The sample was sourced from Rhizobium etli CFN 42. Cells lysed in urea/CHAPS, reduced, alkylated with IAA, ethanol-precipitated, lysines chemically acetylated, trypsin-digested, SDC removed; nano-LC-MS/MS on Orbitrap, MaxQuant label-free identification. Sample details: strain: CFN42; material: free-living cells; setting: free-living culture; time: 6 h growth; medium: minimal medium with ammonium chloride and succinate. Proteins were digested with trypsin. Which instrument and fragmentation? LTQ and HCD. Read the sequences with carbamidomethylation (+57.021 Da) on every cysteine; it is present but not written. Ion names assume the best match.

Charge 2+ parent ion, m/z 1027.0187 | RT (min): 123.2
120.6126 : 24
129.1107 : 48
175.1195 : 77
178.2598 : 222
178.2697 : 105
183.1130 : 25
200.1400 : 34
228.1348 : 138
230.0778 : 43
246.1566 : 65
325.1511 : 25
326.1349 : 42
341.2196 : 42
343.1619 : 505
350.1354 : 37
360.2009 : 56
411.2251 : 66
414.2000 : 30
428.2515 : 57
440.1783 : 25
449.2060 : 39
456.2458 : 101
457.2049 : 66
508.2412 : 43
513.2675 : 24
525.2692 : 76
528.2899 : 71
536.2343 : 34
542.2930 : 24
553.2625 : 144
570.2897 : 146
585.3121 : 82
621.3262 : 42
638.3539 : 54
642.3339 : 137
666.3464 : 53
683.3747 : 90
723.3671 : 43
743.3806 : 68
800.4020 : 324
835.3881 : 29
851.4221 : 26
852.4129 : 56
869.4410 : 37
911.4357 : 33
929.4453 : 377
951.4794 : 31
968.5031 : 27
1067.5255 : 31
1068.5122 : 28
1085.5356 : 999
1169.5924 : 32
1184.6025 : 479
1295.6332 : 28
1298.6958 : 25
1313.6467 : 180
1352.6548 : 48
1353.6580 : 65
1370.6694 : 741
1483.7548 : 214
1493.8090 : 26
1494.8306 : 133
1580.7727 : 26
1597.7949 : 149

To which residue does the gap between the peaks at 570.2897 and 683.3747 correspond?
Measured gap 113.0850 versus residue mass 113.0841: a match to leucine or isoleucine (L/I).

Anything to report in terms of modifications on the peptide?
No reportable modification.

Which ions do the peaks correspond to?
  175.1195 y1
  246.1566 y2
  360.2009 y3
  528.2899 y5
  585.3121 y6
  642.3339 y7
  743.3806 y8
  800.4020 y9
  929.4453 y10
  1085.5356 y12
  1184.6025 y13
  1313.6467 y14
  1370.6694 y15
  1483.7548 y16
  1597.7949 y17
  228.1348 b2
  343.1619 b3
  456.2458 b4
  570.2897 b5
  683.3747 b6
  869.4410 b8
  968.5031 b9
  911.4357 y10-H2O
  1067.5255 y12-H2O
  1068.5122 y12-NH3
  1295.6332 y14-H2O
  1352.6548 y15-H2O
  1580.7727 y17-NH3
  325.1511 b3-H2O
  326.1349 b3-NH3
  553.2625 b5-NH3
  666.3464 b6-NH3
  723.3671 b7-NH3
  851.4221 b8-H2O
  852.4129 b8-NH3
  951.4794 b9-NH3
  200.1400 a2
  428.2515 a4
  542.2930 a5
  230.0778 internal-ND
  341.2196 internal-LNL
  414.2000 internal-NLGE
  457.2049 internal-NDLN
  1353.6580 y15-H2O 13C

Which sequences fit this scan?
LNDLNLGEVGVEGTGGPANAR
Reliability: 99%
Close rivals: none close